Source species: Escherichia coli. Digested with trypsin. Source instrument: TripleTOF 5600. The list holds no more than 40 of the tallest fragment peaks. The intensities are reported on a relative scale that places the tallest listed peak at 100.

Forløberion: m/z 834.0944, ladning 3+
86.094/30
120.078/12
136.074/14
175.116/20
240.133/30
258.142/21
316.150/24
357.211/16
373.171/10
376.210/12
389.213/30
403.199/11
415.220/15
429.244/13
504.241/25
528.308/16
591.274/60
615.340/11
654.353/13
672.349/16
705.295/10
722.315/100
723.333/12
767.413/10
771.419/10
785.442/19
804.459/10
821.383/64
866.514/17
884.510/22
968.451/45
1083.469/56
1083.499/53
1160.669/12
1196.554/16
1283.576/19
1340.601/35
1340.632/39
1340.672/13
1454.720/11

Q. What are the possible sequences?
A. GSLVSDLIVYLGSIDFVMSDVDR [confident]

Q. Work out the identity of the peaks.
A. 86.094 (imm(L/I)) | 120.078 (imm(F)) | 136.074 (imm(Y)) | 175.116 (y1) | 240.133 (b3-H2O) | 258.142 (b3) | 316.150 (int. SDL) | 357.211 (b4) | 373.171 (int. GSID) | 389.213 (y3) | 415.220 (int. LVSD) | 504.241 (y4) | 591.274 (y5) | 654.353 (b7-H2O) | 672.349 (b7) | 705.295 (y6-NH3) | 722.315 (y6) | 785.442 (b8) | 821.383 (y7) | 866.514 (b9-H2O) | 884.510 (b9) | 968.451 (y8) | 1083.469 (y9) | 1160.669 (b11) | 1196.554 (y10) | 1283.576 (y11) | 1340.601 (y12)